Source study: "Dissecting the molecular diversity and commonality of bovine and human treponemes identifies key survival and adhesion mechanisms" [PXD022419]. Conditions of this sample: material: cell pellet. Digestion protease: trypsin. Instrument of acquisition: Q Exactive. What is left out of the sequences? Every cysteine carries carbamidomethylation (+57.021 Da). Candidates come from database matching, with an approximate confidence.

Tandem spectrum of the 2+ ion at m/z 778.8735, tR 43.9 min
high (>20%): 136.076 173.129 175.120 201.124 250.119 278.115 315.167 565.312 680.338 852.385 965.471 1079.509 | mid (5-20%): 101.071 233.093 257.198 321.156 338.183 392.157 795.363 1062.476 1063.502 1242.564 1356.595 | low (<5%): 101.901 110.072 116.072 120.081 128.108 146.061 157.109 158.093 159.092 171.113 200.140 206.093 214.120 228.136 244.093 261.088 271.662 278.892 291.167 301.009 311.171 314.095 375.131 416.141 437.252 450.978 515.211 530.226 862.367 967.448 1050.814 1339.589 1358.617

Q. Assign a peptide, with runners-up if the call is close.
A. TVNYNLGDDGAVYR, 0.99

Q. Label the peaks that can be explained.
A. Imm-Y at 136.076 | y1-H2O at 157.109 | y1-NH3 at 158.093 | internal LG at 171.113 | a2 at 173.129 | y1 at 175.120 | internal NL-CO at 200.140 | b2 at 201.124 | internal VN at 214.120 | internal NL at 228.136 | internal DGA at 244.093 | internal NY-CO at 250.119 | internal NY at 278.115 | b3 at 315.167 | y2-NH3 at 321.156 | y2 at 338.183 | internal NYN at 392.157 | y3 at 437.252 | y5 at 565.312 | y6 at 680.338 | y7 at 795.363 | y8 at 852.385 | y9 at 965.471 | y10-NH3 at 1062.476 | y10 at 1079.509 | y12-NH3 at 1339.589

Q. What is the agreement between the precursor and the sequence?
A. Taking 778.8706 as the calculated m/z, the error equals +3.7 ppm.

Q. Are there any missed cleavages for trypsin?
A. The peptide contains none.

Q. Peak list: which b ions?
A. b2 and b3.

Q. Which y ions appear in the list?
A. y1, y2, y3, y5, y6, y7, y8, y9 and y10.